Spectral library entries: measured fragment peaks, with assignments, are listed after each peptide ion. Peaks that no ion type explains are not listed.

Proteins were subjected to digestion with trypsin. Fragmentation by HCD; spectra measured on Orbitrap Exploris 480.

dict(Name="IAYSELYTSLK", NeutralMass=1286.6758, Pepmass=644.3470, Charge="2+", peaks=[(129.101,36,"y1-H2O"),(130.085,10,"y1-NH3"),(136.075,100,"Imm-Y"),(147.112,20,"y1"),(157.132,37,"a2"),(185.127,29,"b2"),(260.196,6,"y2"),(330.166,7,"SEL internal"),(347.228,7,"y3"),(448.275,10,"y4"),(611.338,11,"y5"),(724.413,9,"y6"),(853.462,10,"y7"),(940.491,23,"y8"),(1103.555,25,"y9"),(1174.592,15,"y10")])
Reliability: 99%

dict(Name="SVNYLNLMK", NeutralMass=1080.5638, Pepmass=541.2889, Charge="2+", peaks=[(129.101,25,"y1-H2O"),(130.085,9,"y1-NH3"),(136.075,20,"Imm-Y"),(147.112,19,"y1"),(159.111,100,"a2"),(187.106,21,"b2"),(278.151,9,"y2"),(301.148,5,"b3"),(341.215,4,"LNL internal"),(488.251,2,"y4-NH3"),(618.363,9,"y5"),(781.416,7,"y6"),(878.435,5,"y7-NH3"),(895.463,17,"y7")])
Reliability: 99%

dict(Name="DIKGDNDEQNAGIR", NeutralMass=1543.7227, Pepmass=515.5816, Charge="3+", peaks=[(129.065,7,"AG internal"),(143.118,7,"GI-CO internal"),(158.092,13,"y1-NH3"),(171.112,5,"GI internal"),(175.119,45,"y1"),(186.088,4,"NA internal"),(201.123,100,"a2"),(217.082,3,"DE-CO internal"),(229.118,14,"b2"),(243.108,7,"QN internal"),(245.077,5,"DE internal"),(271.177,3,"y2-NH3"),(288.203,12,"y2"),(301.150,6,"KGD internal"),(322.157,3,"b6++"),(328.198,7,"y3-NH3"),(345.224,54,"y3"),(379.669,4,"b7++"),(399.235,4,"y4-NH3"),(402.124,3,"GDND internal"),(414.231,4,"b4"),(415.192,4,"KGDN internal"),(416.261,51,"y4"),(444.192,3,"b8++"),(513.278,16,"y5-NH3"),(529.262,10,"b5"),(530.303,75,"y5"),(626.280,4,"b6-NH3"),(641.342,25,"y6-NH3"),(643.308,13,"b6"),(650.304,3,"y12-NH3++"),(658.364,47,"y6"),(741.303,6,"b7-NH3"),(758.331,36,"b7"),(770.383,4,"y7-NH3"),(887.377,6,"b8")])
Reliability: 99%

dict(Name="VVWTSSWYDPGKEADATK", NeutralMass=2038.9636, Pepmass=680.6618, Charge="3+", peaks=[(127.086,7,"PG-CO internal"),(129.102,35,"y1-H2O"),(130.085,12,"y1-NH3"),(136.075,32,"Imm-Y"),(147.112,21,"y1"),(155.081,4,"PG internal"),(159.091,100,"Imm-W"),(171.148,81,"a2"),(189.086,4,"TS internal"),(199.143,25,"b2"),(246.125,5,"SW-CO internal"),(248.160,11,"y2"),(258.106,4,"ADA internal"),(260.136,5,"WT-CO internal"),(274.117,11,"SW internal"),(283.174,6,"PGK internal"),(288.133,8,"WT internal"),(319.196,11,"y3"),(343.136,5,"SSW-H2O internal"),(361.148,4,"SSW internal"),(458.737,23,"y9++"),(465.172,4,"WYD internal"),(505.257,6,"y5"),(598.279,12,"PGKEAD internal"),(634.300,8,"y6"),(690.821,4,"y12++"),(734.336,6,"y13++"),(762.389,4,"y7"),(777.854,8,"y14++"),(819.408,8,"y8"),(828.376,12,"y15++"),(898.463,7,"y9-H2O"),(916.469,73,"y9"),(1013.486,3,"y10-H2O"),(1031.495,21,"y10"),(1194.561,15,"y11"),(1380.628,5,"y12"),(1554.701,4,"y14")])
Reliability: 99%